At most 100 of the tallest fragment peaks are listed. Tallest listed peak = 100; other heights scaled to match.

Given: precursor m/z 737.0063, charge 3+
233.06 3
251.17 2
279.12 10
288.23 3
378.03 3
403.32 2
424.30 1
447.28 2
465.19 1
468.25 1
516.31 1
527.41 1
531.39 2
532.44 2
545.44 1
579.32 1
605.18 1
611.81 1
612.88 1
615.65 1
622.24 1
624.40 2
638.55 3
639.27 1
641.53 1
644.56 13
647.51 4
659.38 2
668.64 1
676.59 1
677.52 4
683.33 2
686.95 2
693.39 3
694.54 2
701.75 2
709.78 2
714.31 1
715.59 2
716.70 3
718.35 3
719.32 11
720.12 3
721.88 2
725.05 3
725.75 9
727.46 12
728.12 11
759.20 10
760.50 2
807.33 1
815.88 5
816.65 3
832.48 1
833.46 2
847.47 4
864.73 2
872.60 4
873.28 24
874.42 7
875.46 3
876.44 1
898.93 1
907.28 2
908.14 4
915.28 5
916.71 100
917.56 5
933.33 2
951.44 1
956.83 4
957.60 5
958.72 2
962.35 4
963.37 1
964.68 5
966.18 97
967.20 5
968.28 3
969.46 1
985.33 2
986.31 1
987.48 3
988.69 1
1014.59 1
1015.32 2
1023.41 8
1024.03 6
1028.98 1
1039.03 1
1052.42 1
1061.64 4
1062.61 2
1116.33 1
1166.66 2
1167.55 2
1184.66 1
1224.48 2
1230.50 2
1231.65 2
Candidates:
#1 YDVSNNYEYVDSIDLHEK(+6) [high]
Modified residues: a heavy SILAC label on K18 | Calculated monoisotopic mass: 2207.9954 Da | Protein's organism: Saccharomyces cerevisiae | Neutral mass: 2207.997 Da | Order taken from the database: E8-Y9, V10-D11, L15-H16, E17-K18
Assignments: {"y4": 532.44, "y5": 647.51, "y6": 760.50, "y7": 847.47, "y9": 1061.64, "y11^2": 677.52, "y12^2": 759.20, "y13^2": 815.88, "y14^2": 873.28, "y15^2": 916.71, "y16^2": 966.18, "y16^3": 644.56, "y17^2": 1023.41, "b2": 279.12, "b6": 693.39, "b12^2": 725.75, "b16^2": 964.68, "a2": 251.17, "y9 iso1": 1062.61}

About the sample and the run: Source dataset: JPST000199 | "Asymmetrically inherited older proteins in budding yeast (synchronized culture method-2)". Species: Saccharomyces cerevisiae. Recorded for this sample: run type: fraction series; material: daughter cells; time: one synchronized cell cycle from virgin G1 cells; fraction: 2. Protease for the digest: trypsin. Source instrument: LTQ Orbitrap. Fragment tolerance: 0.5 m/z.